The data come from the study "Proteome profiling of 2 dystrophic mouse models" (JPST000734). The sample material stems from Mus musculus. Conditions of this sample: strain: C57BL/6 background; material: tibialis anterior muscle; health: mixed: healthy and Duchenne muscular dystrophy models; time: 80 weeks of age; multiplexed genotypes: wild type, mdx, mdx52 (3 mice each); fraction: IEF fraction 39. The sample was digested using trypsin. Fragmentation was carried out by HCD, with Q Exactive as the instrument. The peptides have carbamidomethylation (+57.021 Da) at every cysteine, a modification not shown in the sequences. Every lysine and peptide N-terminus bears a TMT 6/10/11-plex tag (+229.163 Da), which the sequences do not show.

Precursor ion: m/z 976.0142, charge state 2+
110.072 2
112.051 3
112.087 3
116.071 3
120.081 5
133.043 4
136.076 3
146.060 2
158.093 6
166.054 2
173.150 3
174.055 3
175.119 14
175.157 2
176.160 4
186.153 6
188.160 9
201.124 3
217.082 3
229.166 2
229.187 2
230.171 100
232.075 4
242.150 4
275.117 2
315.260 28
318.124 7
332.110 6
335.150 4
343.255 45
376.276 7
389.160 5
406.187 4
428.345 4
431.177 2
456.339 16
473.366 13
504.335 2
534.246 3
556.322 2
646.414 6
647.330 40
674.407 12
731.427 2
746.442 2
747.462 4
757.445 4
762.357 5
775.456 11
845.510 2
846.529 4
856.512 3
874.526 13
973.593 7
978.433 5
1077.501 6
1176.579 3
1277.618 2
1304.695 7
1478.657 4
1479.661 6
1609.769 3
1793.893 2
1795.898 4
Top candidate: LLW(+31.99)TVVSEDIQACR, probable, 90%
Formula: C82[13C]4H140N21[15N]O27S; Theoretical neutral mass: 1950.0084 Da; Precursor mass error: +2.8 ppm; Share of listed intensity explained: 81%; Bonds covered: 12 of 13; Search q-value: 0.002; Organism: Mus musculus; Order not fixed by the main ion series: S7-E8
Matched peaks: 230.171 intact tag, 343.255 b1, 647.330 y5, 315.260 a1, 456.339 b2, 175.119 y1, 874.526 b5, 674.407 b3, 775.456 b4, 973.593 b6, 1304.695 b9, 318.124 y2-NH3, 1479.661 y12-NH3 M+1, 158.093 y1-NH3, 332.110 internal SED, 646.414 a3, 1077.501 y9, 762.357 y6, 978.433 y8, 389.160 y3-NH3, 406.187 y3, 747.462 a4, 846.529 a5, 428.345 a2, 1478.657 y12-NH3, 335.150 y2, 133.043 immonium C(cam), 757.445 b4-H2O, 232.075 internal AC, 242.150 internal IQ, 856.512 b5-H2O, 201.124 internal TV, 112.087 immonium R-NH3, 217.082 internal SE, 534.246 y4, 1176.579 y10, 1277.618 y11, 431.177 internal VSED